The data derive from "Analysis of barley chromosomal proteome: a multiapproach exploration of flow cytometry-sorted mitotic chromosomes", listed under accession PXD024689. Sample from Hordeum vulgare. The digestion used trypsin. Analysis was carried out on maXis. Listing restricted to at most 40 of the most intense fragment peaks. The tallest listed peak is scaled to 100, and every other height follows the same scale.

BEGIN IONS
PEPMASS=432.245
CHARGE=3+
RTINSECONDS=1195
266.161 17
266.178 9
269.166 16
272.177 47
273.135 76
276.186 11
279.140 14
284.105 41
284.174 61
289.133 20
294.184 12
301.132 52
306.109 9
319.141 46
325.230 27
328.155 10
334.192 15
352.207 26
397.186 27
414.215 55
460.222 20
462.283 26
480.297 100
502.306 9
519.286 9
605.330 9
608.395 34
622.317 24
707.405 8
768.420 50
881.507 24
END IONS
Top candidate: INWLC[+57.0215]KPVHK
Estimated confidence: 0.99
Close rivals: -
Modifications: carbamidomethylation on C5
Calculated mass: 1293.7016 Da
Explained intensity: 45%
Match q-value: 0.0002
Observed mass: 1293.713 Da
Annotated peaks:
y2-18: 266.161
y2: 284.174
int. PVH: 334.192
b3-17: 397.186
b3: 414.215
y4-18: 462.283
y4: 480.297
y5: 608.395
y6: 768.420
y7: 881.507